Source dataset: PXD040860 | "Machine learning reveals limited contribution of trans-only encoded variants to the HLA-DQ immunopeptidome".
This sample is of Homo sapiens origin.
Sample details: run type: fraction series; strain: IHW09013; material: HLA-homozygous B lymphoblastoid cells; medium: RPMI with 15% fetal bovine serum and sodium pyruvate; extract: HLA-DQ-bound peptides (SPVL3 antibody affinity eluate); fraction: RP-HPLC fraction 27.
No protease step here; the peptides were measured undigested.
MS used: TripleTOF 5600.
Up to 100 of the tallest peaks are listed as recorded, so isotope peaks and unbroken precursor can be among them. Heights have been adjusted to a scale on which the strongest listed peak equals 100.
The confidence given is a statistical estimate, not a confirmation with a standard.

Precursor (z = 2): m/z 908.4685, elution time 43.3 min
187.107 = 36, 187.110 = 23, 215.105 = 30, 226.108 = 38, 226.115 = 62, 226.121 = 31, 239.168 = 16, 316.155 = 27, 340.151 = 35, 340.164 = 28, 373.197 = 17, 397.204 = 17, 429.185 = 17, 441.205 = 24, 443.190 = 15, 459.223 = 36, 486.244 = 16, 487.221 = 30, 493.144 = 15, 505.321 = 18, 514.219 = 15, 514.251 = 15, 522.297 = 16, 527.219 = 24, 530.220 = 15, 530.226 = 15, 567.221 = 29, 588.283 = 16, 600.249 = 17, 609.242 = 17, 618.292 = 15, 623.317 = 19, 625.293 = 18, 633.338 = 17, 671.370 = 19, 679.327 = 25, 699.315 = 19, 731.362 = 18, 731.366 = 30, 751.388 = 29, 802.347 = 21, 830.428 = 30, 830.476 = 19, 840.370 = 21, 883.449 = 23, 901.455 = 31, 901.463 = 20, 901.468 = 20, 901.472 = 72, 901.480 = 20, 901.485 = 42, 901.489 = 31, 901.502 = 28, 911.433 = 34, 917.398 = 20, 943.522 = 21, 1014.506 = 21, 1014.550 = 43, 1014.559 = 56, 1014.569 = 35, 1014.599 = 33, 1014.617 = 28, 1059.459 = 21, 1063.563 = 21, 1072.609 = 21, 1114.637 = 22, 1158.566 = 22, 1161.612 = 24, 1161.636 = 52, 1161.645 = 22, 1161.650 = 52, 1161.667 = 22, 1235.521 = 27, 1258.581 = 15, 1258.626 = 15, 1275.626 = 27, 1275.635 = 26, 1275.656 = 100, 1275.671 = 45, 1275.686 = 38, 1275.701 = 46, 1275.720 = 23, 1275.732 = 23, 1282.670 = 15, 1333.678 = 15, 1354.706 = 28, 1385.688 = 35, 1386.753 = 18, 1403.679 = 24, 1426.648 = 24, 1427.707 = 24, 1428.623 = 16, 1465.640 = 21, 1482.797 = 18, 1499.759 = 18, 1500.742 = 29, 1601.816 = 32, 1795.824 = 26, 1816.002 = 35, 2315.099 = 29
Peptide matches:
* DVTPQNFLAVLRGDAEA	99%
Mods: none
Calculated monoisotopic mass: 1814.9163 Da
Precursor mass error: +3.4 ppm
Bonds covered: 11 of 16
From protein: Legumain (LGMN, Q99538)
Location: 107-123
Protein's organism: Homo sapiens
Measured neutral mass: 1814.922 Da
Order taken from the database: D1-V2, G13-A17
Identified fragments:
- a2, 187.107
- b2, 215.105
- b3, 316.155
- int PQN, 340.164
- int TPQN, 441.205
- int PQNF, 487.221
- y6-H2O, 600.249
- y6, 618.292
- y7, 731.366
- b7, 802.347
- y8, 830.428
- y9-H2O, 883.449
- y9, 901.472
- y10, 1014.559
- y11, 1161.636
- y12-NH3, 1258.626
- y12, 1275.671
- b12, 1354.706
- y13-H2O, 1385.688
- y13-NH3, 1386.753
- y13, 1403.679
- y14-H2O, 1482.797
- y14, 1500.742
- y15, 1601.816